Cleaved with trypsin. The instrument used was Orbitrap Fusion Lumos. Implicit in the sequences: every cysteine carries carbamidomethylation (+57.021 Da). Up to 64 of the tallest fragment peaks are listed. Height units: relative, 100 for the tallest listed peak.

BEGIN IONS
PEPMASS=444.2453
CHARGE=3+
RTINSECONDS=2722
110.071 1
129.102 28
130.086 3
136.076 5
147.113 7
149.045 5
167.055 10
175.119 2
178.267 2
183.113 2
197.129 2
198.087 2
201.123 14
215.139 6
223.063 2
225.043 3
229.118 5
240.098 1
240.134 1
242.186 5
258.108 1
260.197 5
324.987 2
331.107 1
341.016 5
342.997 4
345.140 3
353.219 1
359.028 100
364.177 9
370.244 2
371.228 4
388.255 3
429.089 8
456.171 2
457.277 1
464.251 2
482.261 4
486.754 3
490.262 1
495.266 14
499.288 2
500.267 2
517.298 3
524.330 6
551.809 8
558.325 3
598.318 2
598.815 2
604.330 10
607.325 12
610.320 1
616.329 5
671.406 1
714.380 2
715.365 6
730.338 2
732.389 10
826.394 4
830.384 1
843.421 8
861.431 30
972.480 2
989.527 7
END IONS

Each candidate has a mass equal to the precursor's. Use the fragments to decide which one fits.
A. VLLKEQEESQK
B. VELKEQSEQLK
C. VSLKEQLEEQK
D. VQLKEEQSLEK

It's B: VELKEQSEQLK.

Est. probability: 99%
Peak labels: y1-H2O at 129.102, y1-NH3 at 130.086, y1 at 147.113, a2 at 201.123, b2 at 229.118, y2-H2O at 242.186, y2 at 260.197, int(EQS) at 345.140, y3-H2O at 370.244, y3-NH3 at 371.228, y3 at 388.255, y8-NH3(2+) at 486.754, y8(2+) at 495.266, y4-H2O at 499.288, y4-NH3 at 500.267, y4 at 517.298, y9(2+) at 551.809, y5 at 604.330, y10-H2O(2+) at 607.325, y10(2+) at 616.329, y6-H2O at 714.380, y6-NH3 at 715.365, y6 at 732.389, y7-H2O at 843.421, y7 at 861.431, y8 at 989.527